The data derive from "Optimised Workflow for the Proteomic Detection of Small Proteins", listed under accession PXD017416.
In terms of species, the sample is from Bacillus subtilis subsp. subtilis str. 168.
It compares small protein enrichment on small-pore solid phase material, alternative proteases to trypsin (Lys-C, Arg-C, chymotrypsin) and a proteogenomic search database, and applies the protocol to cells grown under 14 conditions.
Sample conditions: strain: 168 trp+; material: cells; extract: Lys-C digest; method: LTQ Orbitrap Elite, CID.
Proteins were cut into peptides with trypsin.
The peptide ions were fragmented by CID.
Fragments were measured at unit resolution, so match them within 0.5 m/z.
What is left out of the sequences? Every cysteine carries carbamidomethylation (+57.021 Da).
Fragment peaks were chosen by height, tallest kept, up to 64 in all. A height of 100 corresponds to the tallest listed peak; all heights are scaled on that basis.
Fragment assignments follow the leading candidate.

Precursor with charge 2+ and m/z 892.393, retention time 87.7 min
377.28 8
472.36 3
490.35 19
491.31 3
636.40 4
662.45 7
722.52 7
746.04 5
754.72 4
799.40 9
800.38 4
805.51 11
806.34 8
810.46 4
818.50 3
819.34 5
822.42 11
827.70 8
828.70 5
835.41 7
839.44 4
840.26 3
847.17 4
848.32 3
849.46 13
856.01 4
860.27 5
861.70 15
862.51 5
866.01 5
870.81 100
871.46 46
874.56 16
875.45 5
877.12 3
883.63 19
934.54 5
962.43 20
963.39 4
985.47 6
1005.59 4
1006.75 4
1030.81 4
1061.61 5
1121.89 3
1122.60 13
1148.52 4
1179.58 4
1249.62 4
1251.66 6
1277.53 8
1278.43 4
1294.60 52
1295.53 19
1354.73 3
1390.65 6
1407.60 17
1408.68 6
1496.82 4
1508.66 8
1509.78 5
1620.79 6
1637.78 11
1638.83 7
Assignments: 377.28 = y3 +TEK; 490.35 = y4 +I; 662.45 = y6 +GD; 822.42 = y7 +C; 985.47 = y8 +Y; 1148.52 = y9 +Y; 1249.62 = y10 +T; 805.51 = y13^2+ +FGR; 636.40 = b5; 799.40 = b6 +Y; 962.43 = b7 +Y; 1122.60 = b8 +C; 1179.58 = b9 +G; 1294.60 = b10 +D; 1407.60 = b11 +I; 1508.66 = b12 +T; 1637.78 = b13 +E; 472.36 = y4-H2O; 1277.53 = b10-NH3; 1390.65 = b11-NH3; 1620.79 = b13-NH3; 934.54 = a7; 883.63 = parent-H2O^2+; 491.31 = y4 iso1; 800.38 = b6 iso1; 963.39 = b7 iso1; 1278.43 = b10-NH3 iso1; 1295.53 = b10 iso1; 1408.68 = b11 iso1; 1509.78 = b12 iso1; 1638.83 = b13 iso1
Call: [Carbamyl]-MFGRTYYCGDITEK - fairly high, 90%
Modifications: carbamylation on the N-terminus
Molecular formula: C77H114N20O25S2
Monoisotopic mass: 1782.7705 Da
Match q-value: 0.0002
Protein: Aspartate--tRNA(Asp/Asn) ligase (aspS, O32038)
Position in protein: 1-14
Organism: Bacillus subtilis
Precursor neutral mass: 1782.771 Da
Residues whose order the peaks leave open: F2-R4